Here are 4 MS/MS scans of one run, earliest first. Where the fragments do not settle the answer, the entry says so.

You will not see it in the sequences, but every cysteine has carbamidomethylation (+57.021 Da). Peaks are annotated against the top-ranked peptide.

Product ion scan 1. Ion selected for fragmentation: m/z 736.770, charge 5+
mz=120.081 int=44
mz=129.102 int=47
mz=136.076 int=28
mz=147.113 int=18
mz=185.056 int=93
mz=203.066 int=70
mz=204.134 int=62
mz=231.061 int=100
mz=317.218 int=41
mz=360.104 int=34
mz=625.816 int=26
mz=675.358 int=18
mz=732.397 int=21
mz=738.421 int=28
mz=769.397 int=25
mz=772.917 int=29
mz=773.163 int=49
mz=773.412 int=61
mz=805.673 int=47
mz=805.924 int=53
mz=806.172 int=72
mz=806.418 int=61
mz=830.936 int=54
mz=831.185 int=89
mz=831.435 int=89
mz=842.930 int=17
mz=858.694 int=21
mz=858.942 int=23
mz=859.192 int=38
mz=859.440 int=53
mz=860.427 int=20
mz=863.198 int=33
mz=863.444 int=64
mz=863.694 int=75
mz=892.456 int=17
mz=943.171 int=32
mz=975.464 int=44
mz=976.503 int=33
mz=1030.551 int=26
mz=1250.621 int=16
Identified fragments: 147.11 = y1 | 204.13 = y2 | 317.22 = y3 | 975.46 = y9 | 1250.62 = y11 | 625.82 = y11^2 | 675.36 = y12^2 | 769.40 = y14^2 | 842.93 = y15^2 | 892.46 = y16^2 | 231.06 = b2 | 360.10 = b3 | 129.10 = y1-18 | 203.07 = a2 | 120.08 = immonium F | 136.08 = immonium Y
Suggested sequence: DDETMYVESKKDRVTVVFSTVFKDDDDVVIGK
ID confidence: highly likely, 90%
Source protein: Actin-related protein 2/3 complex subunit 2 (ARPC2, O15144); Protein positions: 148-179

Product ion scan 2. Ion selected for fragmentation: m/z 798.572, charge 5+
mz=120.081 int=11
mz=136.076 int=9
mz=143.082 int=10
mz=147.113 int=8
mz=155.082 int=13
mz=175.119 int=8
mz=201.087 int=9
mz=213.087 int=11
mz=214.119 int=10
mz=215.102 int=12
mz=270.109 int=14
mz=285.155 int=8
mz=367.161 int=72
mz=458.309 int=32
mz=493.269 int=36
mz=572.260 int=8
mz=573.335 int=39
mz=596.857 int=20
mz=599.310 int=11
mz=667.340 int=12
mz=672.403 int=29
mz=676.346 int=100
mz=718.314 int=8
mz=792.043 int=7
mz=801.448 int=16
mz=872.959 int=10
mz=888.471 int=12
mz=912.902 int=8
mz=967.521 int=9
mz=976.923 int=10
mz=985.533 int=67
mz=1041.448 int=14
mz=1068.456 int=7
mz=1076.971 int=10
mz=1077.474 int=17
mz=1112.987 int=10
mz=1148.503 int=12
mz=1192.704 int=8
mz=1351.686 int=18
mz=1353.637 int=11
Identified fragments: 175.12 = y1 | 458.31 = y4 | 573.34 = y5 | 672.40 = y6 | 801.45 = y7 | 888.47 = y8 | 985.53 = y9 | 493.27 = y9^2 | 599.31 = y11^2 | 1351.69 = y13 | 676.35 = y13^2 | 215.10 = b2 | 572.26 = b5 | 976.92 = b16^2 | 1041.45 = b17^2 | 1076.97 = b18^2 | 967.52 = y9-18 | 667.34 = y13-18^2 | 1068.46 = b18-17^2 | 143.08 = int(AA) | 155.08 = int(PG) | 201.09 = int(EA) | 213.09 = int(PD) | 214.12 = int(AAA) | 270.11 = int(GPD) | 285.16 = int(AAAA) | 367.16 = int(PGPD) | 120.08 = immonium F | 1077.47 = b18^2 iso1
Suggested sequence: VDIDEFDENKFVDEQEEAAAAAAEPGPDPSEVDGLLR selected as M+1
ID confidence: highly likely, 85%
Source protein: Actin-related protein 2/3 complex subunit 5-like protein (ARPC5L, Q9BPX5); Protein positions: 13-49

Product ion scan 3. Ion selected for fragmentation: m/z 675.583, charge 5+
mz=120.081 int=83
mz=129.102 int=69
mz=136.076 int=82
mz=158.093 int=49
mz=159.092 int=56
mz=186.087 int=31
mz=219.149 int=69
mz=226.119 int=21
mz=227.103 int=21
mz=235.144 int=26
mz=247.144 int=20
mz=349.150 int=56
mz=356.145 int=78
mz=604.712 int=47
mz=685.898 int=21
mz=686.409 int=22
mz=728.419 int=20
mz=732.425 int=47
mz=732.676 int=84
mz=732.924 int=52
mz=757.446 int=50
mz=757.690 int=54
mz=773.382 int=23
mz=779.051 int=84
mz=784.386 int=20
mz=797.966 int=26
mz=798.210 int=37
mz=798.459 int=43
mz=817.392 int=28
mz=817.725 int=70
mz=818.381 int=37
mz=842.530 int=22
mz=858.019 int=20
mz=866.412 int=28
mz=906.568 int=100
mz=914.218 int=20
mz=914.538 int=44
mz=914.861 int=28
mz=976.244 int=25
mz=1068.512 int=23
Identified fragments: 906.57 = y16^2 | 604.71 = y16^3 | 914.22 = y24^3 | 976.24 = y25^3 | 186.09 = b2 | 349.15 = b3 | 129.10 = y1-18 | 773.38 = b13-17^2 | 158.09 = a2 | 120.08 = immonium F | 136.08 = immonium Y | 159.09 = immonium W
Suggested sequence: NAYVWSQKDGVWKPTLVILRINRAATFVK
ID confidence: about even, 60%

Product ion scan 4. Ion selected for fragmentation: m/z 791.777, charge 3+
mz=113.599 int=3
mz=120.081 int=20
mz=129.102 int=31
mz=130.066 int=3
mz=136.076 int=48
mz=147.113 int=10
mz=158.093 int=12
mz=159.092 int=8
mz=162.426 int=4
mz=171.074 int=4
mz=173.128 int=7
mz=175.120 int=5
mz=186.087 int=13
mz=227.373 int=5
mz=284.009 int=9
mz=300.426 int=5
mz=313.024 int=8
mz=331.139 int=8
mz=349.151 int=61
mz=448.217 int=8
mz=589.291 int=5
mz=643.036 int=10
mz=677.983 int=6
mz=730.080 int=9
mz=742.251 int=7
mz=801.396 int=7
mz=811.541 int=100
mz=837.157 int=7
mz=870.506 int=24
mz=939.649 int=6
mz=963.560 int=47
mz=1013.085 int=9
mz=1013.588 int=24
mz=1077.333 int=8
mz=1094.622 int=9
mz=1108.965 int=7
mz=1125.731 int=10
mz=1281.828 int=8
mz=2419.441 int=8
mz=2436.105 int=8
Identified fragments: 175.12 = y1 | 811.54 = y7 | 939.65 = y8 | 1125.73 = y9 | 1281.83 = y11 | 870.51 = y15^2 | 963.56 = y16^2 | 1013.09 = y17^2 | 1094.62 = y18^2 | 730.08 = y18^3 | 186.09 = b2 | 349.15 = b3 | 448.22 = b4 | 331.14 = b3-18 | 158.09 = a2 | 136.08 = immonium Y | 159.09 = immonium W
Suggested sequence: NAYVWSQKDGVWKPTLVILR
ID confidence: highly likely, 90%
Source protein: Actin-related protein 2/3 complex subunit 1A (ARPC1A, Q92747); Protein positions: 75-94

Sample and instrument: The sample under study is from Homo sapiens. The proteins had been digested by trypsin. Spectra were acquired by HCD fragmentation.